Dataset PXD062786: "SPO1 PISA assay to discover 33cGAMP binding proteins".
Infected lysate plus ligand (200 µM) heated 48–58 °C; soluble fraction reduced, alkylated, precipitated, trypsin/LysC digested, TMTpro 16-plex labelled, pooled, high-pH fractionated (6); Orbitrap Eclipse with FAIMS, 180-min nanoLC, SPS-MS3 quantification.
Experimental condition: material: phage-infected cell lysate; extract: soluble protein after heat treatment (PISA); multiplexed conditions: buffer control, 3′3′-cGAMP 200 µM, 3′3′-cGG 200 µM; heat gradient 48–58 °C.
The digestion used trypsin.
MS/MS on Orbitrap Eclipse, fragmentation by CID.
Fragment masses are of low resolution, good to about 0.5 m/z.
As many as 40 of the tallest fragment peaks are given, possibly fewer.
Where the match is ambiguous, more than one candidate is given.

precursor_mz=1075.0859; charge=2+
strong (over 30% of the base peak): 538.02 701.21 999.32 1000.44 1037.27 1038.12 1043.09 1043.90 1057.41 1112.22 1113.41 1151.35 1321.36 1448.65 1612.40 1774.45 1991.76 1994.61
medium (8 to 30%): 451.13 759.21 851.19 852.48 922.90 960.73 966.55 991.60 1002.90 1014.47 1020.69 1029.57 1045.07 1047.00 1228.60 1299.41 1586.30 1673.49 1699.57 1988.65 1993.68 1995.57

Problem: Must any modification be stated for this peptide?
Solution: Yes. The peptide carries the following: a TMTpro tag on the N-terminus and a TMTpro tag on K15.

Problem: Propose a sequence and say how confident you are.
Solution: {"(+304.21)-ATSGTEADIGLQYSK(+304.21)": 0.99}

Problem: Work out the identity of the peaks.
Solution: 1037.27 b8, 999.32 y6, 538.02 y2, 701.21 y3, 1000.44 y6 13C, 1448.65 b12, 851.19 b6, 451.13 y1

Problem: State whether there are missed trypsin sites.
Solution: It has none.

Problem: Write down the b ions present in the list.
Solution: b6, b8 and b12.